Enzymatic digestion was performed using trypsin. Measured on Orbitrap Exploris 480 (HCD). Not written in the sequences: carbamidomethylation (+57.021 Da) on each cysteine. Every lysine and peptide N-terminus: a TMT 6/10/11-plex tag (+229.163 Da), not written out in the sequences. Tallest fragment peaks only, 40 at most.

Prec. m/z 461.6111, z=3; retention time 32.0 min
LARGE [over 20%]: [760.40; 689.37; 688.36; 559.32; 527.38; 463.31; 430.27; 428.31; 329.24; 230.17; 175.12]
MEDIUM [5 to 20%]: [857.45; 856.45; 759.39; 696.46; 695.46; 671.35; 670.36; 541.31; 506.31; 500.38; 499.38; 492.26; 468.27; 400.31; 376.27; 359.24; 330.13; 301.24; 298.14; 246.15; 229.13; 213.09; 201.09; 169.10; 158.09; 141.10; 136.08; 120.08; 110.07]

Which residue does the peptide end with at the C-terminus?
Residue: arginine (R).

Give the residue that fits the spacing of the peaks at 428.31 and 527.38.
The two peaks differ by 99.07; this matches valine (V), residue mass 99.07.

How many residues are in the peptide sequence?
11 amino acid residues.

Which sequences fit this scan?
VVVPAEEALAR
Match probability: 99%

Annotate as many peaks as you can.
b3 (527.38), b2 (428.31), b1 (329.24), y1 (175.12), intact tag (230.17), y5 (559.32), y6 (688.36), y4 (430.27), internal-PA-CO (141.10), y7 (759.39), internal-PA (169.10), y2 (246.15), a1 (301.24), y2-NH3 (229.13), y3 (359.24), b5 (695.46), a2 (400.31), internal-AE (201.09), y6-H2O (670.36), y5-H2O (541.31), internal-PAE (298.14), y1-NH3 (158.09), y8 (856.45), a3 (499.38), internal-AEE (330.13)

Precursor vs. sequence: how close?
The mass error is -1.3 ppm, as the calculated m/z is 461.6117.